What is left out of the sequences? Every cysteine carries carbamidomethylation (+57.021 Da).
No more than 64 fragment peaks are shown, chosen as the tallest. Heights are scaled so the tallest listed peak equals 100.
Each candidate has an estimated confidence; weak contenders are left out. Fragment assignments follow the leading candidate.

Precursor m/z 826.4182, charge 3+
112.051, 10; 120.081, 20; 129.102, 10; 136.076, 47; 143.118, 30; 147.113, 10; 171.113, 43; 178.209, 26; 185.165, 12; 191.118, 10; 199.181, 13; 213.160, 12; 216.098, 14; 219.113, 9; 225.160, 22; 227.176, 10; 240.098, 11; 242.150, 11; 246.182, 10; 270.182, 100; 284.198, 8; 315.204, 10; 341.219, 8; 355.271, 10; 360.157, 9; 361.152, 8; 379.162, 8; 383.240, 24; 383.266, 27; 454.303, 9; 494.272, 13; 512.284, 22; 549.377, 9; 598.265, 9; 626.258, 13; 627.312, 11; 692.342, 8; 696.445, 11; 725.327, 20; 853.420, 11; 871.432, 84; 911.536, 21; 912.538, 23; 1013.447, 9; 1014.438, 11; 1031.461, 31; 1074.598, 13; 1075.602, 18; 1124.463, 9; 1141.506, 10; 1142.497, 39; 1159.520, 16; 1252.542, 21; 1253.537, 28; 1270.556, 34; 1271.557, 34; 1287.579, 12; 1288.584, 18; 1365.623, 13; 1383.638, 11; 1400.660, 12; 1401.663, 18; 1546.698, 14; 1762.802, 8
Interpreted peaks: 147.113 is y1 +K, 246.182 is y2 +V, 383.240 is y3 +H, 512.284 is y4 +E, 627.312 is y5 +D, 871.432 is y7 +PF, 1031.461 is y8 +C, 1159.520 is y9 +Q, 1287.579 is y10 +Q, 1400.660 is y11 +L, 129.102 is y1-H2O, 494.272 is y4-H2O, 853.420 is y7-H2O, 1013.447 is y8-H2O, 1014.438 is y8-NH3, 1141.506 is y9-H2O, 1142.497 is y9-NH3, 1270.556 is y10-NH3, 1383.638 is y11-NH3, 1546.698 is y12-NH3, 227.176 is a2, 360.157 is int PFD, 361.152 is int SQY-H2O, 379.162 is int SQY, 626.258 is int PFDEH, 725.327 is int PFDEHV, 120.081 is F immonium, 136.076 is Y immonium, 1271.557 is y10-NH3 isotope, 1288.584 is y10 isotope, 1401.663 is y11 isotope
Possible sequences: {"[+42.0106]-LVLIAFSQYLQQCPFDEHVK": "very likely"}
Formula: C115H173N27O32S | Bonds covered: 10 of 19 | Precursor neutral mass: 2476.233 Da | Residues the ladder does not order: L1-Y9, P14-F15

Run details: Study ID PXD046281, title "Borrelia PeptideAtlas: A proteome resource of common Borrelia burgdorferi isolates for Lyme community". Sample origin: Borreliella burgdorferi. The sample: run type: fraction series; strain: B31-5A4; extract: total proteome, high pH reversed-phase fractionation; fraction: fraction 1.